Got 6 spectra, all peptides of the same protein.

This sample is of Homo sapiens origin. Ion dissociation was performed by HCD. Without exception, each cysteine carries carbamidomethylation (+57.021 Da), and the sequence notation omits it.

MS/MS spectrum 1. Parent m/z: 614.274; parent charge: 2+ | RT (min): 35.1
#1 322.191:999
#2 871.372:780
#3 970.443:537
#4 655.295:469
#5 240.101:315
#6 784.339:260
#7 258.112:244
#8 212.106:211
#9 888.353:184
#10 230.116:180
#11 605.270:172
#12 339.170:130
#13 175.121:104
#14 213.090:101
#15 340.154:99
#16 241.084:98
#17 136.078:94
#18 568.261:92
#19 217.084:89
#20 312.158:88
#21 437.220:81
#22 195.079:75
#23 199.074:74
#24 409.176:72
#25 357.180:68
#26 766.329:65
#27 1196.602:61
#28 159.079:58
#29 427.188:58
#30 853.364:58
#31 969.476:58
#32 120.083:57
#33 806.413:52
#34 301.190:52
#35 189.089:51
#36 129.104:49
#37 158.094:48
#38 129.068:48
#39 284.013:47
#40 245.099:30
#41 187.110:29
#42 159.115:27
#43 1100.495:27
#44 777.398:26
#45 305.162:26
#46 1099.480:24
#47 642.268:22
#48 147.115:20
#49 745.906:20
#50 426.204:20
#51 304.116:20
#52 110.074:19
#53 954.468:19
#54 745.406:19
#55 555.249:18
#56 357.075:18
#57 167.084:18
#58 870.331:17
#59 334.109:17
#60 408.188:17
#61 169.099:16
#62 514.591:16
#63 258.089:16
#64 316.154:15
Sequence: QEVSESMDFR
Chance of being right: 99%
Peak identities: 322.191: y2, 871.372: y7, 970.443: y8, 655.295: y5, 240.101: b2-H2O, 784.339: y6, 258.112: b2, 888.353: b8-H2O, 230.116: a2, 605.270: precursor-H2O 2+, 339.170: b3-H2O, 175.121: y1, 340.154: b3-NH3, 241.084: b2-NH3, 568.261: y4, 217.084: SE internal, 437.220: y3, 199.074: SE-H2O internal, 357.180: b3, 766.329: y6-H2O, 427.188: b4-NH3, 853.364: y7-H2O, 120.083: F immonium, 189.089: SE-CO internal, 158.094: y1-NH3, 187.110: VS internal, 159.115: VS-CO internal, 305.162: y2-NH3, 1099.480: y9, 426.204: b4-H2O, 304.116: SES internal, 555.249: b5-H2O, 334.109: SMD internal, 169.099: VS-H2O internal, 316.154: EVS internal

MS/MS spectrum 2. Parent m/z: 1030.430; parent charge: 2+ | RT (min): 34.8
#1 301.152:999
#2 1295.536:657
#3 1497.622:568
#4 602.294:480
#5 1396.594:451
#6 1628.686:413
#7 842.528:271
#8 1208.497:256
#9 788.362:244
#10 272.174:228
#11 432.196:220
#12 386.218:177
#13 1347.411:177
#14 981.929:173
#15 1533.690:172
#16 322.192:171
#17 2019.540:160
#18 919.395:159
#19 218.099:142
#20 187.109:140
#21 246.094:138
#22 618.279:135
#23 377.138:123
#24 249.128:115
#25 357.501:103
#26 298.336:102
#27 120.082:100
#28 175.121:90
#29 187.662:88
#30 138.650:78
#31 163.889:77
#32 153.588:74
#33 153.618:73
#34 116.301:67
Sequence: SVNMMTTSSDSMGETDNPR
Chance of being right: 99%
Peak identities: 301.152: b3, 1295.536: y12, 1497.622: y14, 602.294: y5, 1208.497: y11, 788.362: y7, 272.174: y2, 432.196: b4, 386.218: y3, 919.395: y8, 218.099: NM-CO internal, 187.109: b2, 246.094: NM internal, 377.138: NMM internal, 175.121: y1

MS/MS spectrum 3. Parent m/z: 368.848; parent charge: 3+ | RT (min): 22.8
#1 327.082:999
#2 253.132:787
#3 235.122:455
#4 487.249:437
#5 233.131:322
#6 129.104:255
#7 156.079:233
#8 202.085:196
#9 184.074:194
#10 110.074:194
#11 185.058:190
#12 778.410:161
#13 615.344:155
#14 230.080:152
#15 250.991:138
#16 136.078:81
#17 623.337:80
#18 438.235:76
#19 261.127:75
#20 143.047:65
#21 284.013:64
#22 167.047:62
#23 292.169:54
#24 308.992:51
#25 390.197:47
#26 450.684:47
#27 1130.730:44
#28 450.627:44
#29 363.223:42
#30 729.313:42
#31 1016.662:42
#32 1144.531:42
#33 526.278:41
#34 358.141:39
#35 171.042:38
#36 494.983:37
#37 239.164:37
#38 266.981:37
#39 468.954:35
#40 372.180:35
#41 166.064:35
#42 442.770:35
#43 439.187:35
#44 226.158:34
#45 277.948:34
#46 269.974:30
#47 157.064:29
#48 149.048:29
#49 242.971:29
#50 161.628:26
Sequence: NDPYKPHPH
Chance of being right: 99%
Peak identities: 253.132: y2, 235.122: y2-H2O, 487.249: y4, 156.079: y1, 202.085: a2, 110.074: H immonium, 778.410: y6, 615.344: y5, 230.080: b2, 136.078: Y immonium, 623.337: PYKPH internal, 438.235: y7 2+, 390.197: y3, 372.180: y3-H2O

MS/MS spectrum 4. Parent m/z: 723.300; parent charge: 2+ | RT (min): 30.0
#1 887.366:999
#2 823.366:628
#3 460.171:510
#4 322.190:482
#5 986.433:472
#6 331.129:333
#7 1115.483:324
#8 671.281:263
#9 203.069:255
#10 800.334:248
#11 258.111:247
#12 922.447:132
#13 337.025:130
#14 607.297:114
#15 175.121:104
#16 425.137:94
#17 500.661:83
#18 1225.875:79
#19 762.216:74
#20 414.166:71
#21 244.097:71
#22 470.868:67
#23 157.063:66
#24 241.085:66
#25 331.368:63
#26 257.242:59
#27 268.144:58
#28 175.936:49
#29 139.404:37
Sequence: SDQEVSESM(ox)DFR
Chance of being right: 99%
Peak identities: 887.366: y7, 823.366: y7-CH4SO, 460.171: b4, 322.190: y2, 986.433: y8, 331.129: b3, 1115.483: y9, 671.281: y5, 203.069: b2, 800.334: y6, 258.111: QE internal, 175.121: y1, 244.097: DQ internal

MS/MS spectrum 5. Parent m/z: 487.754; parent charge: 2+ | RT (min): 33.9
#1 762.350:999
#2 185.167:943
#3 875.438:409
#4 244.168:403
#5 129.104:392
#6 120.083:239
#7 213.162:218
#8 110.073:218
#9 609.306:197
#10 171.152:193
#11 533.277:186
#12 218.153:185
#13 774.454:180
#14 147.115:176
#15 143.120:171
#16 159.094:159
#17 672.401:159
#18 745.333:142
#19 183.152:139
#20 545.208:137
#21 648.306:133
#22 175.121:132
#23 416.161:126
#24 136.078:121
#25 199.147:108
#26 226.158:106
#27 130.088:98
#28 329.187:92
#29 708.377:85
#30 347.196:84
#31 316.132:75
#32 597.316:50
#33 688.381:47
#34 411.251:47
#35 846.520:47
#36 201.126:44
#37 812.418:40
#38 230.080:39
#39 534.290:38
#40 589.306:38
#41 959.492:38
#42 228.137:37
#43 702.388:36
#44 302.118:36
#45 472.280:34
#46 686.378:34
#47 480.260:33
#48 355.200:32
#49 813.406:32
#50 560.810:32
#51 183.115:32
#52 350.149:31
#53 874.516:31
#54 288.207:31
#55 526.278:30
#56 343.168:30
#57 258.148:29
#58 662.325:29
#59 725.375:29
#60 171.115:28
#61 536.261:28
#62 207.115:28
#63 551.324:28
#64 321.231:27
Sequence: VLNDWEAK
Chance of being right: 99%
Peak identities: 762.350: y6, 185.167: a2, 875.438: y7, 129.104: y1-H2O, 213.162: b2, 533.277: y4, 218.153: y2, 147.115: y1, 159.094: W immonium, 545.208: NDWE internal, 648.306: y5, 416.161: NDW internal, 130.088: y1-NH3, 329.187: y3-H2O, 347.196: y3, 316.132: WE internal, 201.126: y2-NH3, 230.080: ND internal, 228.137: LN internal, 302.118: DW internal, 343.168: LND internal

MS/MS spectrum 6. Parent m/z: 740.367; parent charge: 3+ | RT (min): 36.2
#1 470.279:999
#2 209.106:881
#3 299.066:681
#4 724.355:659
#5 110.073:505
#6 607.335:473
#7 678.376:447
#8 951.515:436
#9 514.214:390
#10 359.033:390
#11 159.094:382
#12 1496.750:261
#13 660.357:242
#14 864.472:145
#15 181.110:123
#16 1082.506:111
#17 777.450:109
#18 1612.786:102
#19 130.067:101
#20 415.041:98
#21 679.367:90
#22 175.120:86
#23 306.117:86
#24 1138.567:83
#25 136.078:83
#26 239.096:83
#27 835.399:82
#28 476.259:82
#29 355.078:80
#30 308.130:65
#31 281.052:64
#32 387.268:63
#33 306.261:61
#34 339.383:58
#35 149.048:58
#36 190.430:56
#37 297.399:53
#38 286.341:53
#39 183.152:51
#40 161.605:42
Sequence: HASM(ox)APLPSSSWSSVAHPTPR
Chance of being right: 99%
Peak identities: 470.279: y4, 209.106: b2, 724.355: b7, 110.073: H immonium, 607.335: y5, 678.376: y6, 951.515: y9, 514.214: b5, 159.094: W immonium, 660.357: y6-H2O, 864.472: y8, 181.110: a2, 1082.506: b11, 777.450: y7, 175.120: y1, 306.117: ASM(ox) internal, 476.259: y9 2+

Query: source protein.
Proto-oncogene c-Rel (REL, Q04864).

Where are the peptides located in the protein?
NDPYKPHPH (69-77), VLNDWEAK (221-228), SDQEVSESMDFR (267-278), QEVSESMDFR (269-278), HASMAPLPSSSWSSVAHPTPR (401-421), SVNMMTTSSDSMGETDNPR (495-513).

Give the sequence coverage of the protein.
Sequence coverage: 69/619 residues, 11%.